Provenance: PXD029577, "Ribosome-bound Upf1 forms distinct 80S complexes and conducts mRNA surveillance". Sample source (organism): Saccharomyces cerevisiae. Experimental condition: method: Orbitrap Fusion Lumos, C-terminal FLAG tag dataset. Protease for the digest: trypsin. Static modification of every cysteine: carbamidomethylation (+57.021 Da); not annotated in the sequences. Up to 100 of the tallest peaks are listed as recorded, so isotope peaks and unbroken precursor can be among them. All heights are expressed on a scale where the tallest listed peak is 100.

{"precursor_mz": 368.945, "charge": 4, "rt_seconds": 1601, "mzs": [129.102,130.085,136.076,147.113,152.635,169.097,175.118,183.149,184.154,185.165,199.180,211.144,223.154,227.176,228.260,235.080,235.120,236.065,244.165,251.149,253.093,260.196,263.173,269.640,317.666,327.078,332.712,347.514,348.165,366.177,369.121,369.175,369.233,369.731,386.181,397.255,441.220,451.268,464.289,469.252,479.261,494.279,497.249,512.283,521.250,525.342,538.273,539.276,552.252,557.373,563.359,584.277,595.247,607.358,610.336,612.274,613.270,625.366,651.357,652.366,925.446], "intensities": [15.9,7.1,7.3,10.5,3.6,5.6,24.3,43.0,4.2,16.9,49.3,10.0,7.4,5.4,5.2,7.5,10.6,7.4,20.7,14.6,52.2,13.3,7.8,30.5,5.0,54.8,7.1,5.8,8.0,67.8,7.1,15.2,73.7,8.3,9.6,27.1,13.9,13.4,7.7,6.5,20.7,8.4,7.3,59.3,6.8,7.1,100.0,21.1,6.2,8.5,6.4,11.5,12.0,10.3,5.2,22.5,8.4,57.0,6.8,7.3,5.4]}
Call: DNRPEIPLPHER
Assignment confidence: almost certain
PTMs: none | Calculated monoisotopic mass: 1471.7532 Da | Share of listed intensity explained: 24% | Bonds covered: 6 of 11 | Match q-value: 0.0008 | From protein: CCR4-Not complex 3'-5'-exoribonuclease subunit Ccr4 (CCR4, P31384) | Species: Saccharomyces cerevisiae | Observed mass: 1471.751 Da
Fragment annotation:
y1 175.118
y4²⁺ 269.640
y5-NH3²⁺ 317.666
b3 386.181
y3 441.220
int NRPE 497.249
y4-NH3 521.250
y4 538.273
y4 M+1 539.276
a5 584.277
b5-NH3 595.247
b5 612.274
y5 651.357